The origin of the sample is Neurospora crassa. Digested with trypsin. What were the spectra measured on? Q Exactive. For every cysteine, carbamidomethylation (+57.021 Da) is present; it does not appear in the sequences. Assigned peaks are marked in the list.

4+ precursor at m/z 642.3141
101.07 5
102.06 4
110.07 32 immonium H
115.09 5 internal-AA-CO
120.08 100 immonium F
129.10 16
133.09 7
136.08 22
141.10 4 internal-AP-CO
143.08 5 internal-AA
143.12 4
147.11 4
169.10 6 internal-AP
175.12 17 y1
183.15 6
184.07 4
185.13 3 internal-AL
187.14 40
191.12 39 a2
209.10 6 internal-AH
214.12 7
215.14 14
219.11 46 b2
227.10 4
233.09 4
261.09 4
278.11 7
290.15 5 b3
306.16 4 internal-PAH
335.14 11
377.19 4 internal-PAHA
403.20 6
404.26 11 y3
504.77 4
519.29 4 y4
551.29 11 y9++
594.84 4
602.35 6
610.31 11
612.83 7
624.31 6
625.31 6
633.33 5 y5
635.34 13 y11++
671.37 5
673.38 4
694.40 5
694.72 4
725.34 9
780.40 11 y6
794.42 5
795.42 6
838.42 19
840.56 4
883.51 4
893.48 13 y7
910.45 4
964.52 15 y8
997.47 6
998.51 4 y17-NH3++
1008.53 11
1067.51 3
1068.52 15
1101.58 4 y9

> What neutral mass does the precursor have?
A neutral mass of 2565.227 Da follows from (m/z − 1.00728) × 4.

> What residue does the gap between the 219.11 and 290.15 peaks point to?
Spacing 71.04 -> alanine (A), residue mass 71.04.

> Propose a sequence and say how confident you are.
  FAAPS(ph)RPLS(ph)PLPAHALFNDKTR (0.99)

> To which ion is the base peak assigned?
Peak at m/z 120.08, assigned immonium F: the immonium ion of phenylalanine.

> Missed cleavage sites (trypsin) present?
Yes, 1; the enzyme did not cut after K20.

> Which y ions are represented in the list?
y1, y3, y4, y5, y6, y7, y8, y9 and y11.

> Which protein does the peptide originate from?
Probable ATP-citrate synthase subunit 1 (B14D6.310, Q8X097), residues 33 to 54.